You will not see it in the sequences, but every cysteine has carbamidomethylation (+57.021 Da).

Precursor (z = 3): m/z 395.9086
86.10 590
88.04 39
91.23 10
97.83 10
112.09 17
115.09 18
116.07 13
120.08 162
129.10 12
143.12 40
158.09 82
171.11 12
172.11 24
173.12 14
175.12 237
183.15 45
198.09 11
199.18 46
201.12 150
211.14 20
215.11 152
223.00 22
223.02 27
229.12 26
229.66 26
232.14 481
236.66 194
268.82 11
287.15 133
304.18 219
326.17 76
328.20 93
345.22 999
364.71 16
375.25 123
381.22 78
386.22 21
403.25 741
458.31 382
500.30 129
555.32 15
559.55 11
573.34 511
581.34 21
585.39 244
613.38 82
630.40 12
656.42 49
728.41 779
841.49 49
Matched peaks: 175.12 -> y1 | 232.14 -> y2 | 345.22 -> y3 | 173.12 -> y3^2+ | 458.31 -> y4 | 229.66 -> y4^2+ | 573.34 -> y5 | 304.18 -> b2 | 403.25 -> b3 | 500.30 -> b4 | 613.38 -> b5 | 728.41 -> b6 | 364.71 -> b6^2+ | 841.49 -> b7 | 158.09 -> y1-17 | 215.11 -> y2-17 | 328.20 -> y3-17 | 287.15 -> b2-17 | 386.22 -> b3-17 | 375.25 -> a3 | 585.39 -> a5 | 143.12 -> int. LG-28 | 171.11 -> int. LG | 183.15 -> int. PL-28 | 201.12 -> int. LD-28 | 211.14 -> int. PL | 229.12 -> int. LD | 326.17 -> int. PLD | 86.10 -> immonium L/I | 88.04 -> immonium D | 112.09 -> immonium R-17 | 120.08 -> immonium F
What it could be:
- FRVPLDILGR [high, 99%]
Molecular formula: C55H92N16O13 | Theoretical neutral mass: 1184.7030 Da | Error: +0.8 ppm | Cleavages seen: 8 of 9 | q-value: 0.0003 | Measured neutral mass: 1184.704 Da | Residues the ladder does not order: F1-R2

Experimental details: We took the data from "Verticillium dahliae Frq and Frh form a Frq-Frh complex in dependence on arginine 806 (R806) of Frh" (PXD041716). Source organism: Verticillium dahliae JR2. Mycelia grown 2 days in simulated xylem medium in light; GFP-trap pull-down; chloroform-methanol extraction; trypsin digestion with RapiGest; StageTip cleanup; LC-MS/MS on Q Exactive HF (HCD); MaxQuant/Perseus label-free analysis. Experimental condition: strain: JR2; material: mycelium; medium: simulated xylem medium; time: 2 days; extract: GFP pull-down eluate. Digest: trypsin. Measured on Q Exactive HF. Fragments with a clear isotope pattern were recalculated as singly charged ions.